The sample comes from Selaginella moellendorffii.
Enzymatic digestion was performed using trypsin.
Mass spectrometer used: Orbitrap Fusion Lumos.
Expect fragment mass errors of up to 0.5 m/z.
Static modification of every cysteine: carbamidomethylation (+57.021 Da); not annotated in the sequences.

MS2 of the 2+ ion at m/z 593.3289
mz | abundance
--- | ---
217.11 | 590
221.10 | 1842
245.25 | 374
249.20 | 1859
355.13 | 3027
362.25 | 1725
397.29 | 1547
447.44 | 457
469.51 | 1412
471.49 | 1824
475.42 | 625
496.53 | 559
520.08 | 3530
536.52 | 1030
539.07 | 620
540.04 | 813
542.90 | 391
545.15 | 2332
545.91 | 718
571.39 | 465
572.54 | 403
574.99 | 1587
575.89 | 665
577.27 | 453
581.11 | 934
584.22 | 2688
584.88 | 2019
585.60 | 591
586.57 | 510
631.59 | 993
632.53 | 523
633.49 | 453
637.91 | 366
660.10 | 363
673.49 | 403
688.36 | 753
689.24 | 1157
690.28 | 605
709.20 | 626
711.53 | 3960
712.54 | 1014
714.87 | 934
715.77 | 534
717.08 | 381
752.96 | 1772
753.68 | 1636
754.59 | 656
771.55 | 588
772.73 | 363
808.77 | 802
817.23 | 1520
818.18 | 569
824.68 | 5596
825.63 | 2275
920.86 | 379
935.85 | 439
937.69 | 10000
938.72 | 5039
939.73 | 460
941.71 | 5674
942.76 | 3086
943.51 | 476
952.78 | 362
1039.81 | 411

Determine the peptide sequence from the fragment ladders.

The precursor appears at m/z 593.3289 with charge 2+; its neutral mass is 1184.643 Da.

y ions: C-terminus first, starting mass water plus a proton (19.018):
y 397.29: +378.27 = a stretch of undetermined residues
y 496.53: +99.24 = V
y 711.53: +215.00 = a gap that fits K/Q + S, or N + T (order open)
y 824.68: +113.15 = L/I
y 937.69: +113.01 = L/I
End of the y ladder to MH+: 247.96 = a gap that fits F + T, or M(+15.99) + T (order open)

From a start of one proton (1.007), the b ions read from the N-terminal end:
b2 249.20: +248.19 = a gap that fits F + T, or M(+15.99) + T (order open)
b3 362.25: +113.05 = L/I
b4 475.42: +113.17 = L/I
b 952.78: +477.36 = a stretch of undetermined residues
b 1039.81: +87.03 = S
Last b ion to MH+ minus water: 127.83 = K/Q

Between the cleavages of b 952.78 and y 397.29, by the precursor mass: 163.41 = Y

That gives [gap 248.19]LL[gap 215.00]VYS(K/Q); these steps do not settle the rest. Each L may be isoleucine.

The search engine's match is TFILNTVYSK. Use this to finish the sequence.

Gap 248.19 -> TF (248.116)
Gap 215.00 -> NT (215.091)
Its calculated mass is 1184.644 Da, and the precursor gives 1184.643.

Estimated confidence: near certain
Labelled peaks: a2+ (221.10); b2+ (249.20); b3+ (362.25); y3+ (397.29); a4+ (447.44); y8++ (469.51); b4+ (475.42); y4+ (496.53); y9++ (542.90); b5-H2O+ (571.39); precursor-H2O++ (584.22); b6-NH3+ (673.49); y6+ (711.53); y6+ isotope (712.54); b7-H2O+ (771.55); b7-H2O+ isotope (772.73); y7+ (824.68); y7+ isotope (825.63); y8+ (937.69); y8+ isotope (938.72); b8+ (952.78); b9+ (1039.81)